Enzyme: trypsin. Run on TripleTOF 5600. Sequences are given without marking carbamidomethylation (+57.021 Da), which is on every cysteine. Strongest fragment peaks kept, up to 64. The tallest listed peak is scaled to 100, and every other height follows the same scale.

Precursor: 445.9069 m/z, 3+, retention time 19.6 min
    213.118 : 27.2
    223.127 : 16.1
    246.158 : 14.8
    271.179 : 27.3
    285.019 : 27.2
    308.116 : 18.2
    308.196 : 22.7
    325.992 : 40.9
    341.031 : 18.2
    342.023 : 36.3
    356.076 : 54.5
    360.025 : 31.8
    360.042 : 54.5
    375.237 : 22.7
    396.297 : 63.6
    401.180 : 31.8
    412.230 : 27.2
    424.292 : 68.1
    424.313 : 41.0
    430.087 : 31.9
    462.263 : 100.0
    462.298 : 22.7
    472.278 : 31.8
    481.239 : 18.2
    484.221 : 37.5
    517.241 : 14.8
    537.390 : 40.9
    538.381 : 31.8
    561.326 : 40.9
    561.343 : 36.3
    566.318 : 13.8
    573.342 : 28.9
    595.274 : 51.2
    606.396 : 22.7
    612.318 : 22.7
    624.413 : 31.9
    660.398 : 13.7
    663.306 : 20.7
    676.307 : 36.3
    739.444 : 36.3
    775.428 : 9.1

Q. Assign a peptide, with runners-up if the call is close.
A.
  KM(+15.99)REDVVSSIR (prob. 99%)

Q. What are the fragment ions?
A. 375.237 y3 | 462.263 y4 | 561.343 y5 | 660.398 y6 | 775.428 y7 | 676.307 b5 | 481.239 b8^2 | 271.179 y2-NH3 | 223.127 y4-NH3^2